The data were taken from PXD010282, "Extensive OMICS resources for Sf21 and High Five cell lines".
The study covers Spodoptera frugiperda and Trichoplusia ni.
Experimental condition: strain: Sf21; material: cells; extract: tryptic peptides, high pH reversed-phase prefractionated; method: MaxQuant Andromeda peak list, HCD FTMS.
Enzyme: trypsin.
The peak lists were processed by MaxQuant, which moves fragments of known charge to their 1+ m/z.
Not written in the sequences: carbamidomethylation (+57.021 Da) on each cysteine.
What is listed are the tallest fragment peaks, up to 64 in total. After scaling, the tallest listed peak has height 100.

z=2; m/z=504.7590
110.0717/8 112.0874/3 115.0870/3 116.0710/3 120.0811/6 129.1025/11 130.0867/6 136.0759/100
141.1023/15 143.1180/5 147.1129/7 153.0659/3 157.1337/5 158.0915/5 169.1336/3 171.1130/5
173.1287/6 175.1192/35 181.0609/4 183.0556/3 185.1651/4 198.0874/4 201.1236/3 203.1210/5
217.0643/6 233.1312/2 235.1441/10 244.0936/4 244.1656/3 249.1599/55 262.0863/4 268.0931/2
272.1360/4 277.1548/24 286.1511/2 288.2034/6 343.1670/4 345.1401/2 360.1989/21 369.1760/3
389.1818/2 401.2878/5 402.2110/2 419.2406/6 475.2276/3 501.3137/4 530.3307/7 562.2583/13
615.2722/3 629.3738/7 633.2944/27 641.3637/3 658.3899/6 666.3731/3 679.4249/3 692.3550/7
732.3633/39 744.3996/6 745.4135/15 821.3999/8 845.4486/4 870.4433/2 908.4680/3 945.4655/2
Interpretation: YLVASDANR, 0.99
Mods: none; Molecular formula: C43H69N13O15; Mass error: -0.2 ppm; Backbone bonds with an ion: 7 of 8; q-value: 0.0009; Neutral mass: 1007.503 Da; Residues whose order the peaks leave open: A7-N8
What each peak is: 175.1192 = y1; 360.1989 = y3; 475.2276 = y4; 562.2583 = y5; 633.2944 = y6; 732.3633 = y7; 845.4486 = y8; 277.1548 = b2; 158.0915 = y1-17; 272.1360 = y2-17; 249.1599 = a2; 143.1180 = internal VA-28; 171.1130 = internal VA; 345.1401 = internal ASDA; 112.0874 = immonium R-17; 136.0759 = immonium Y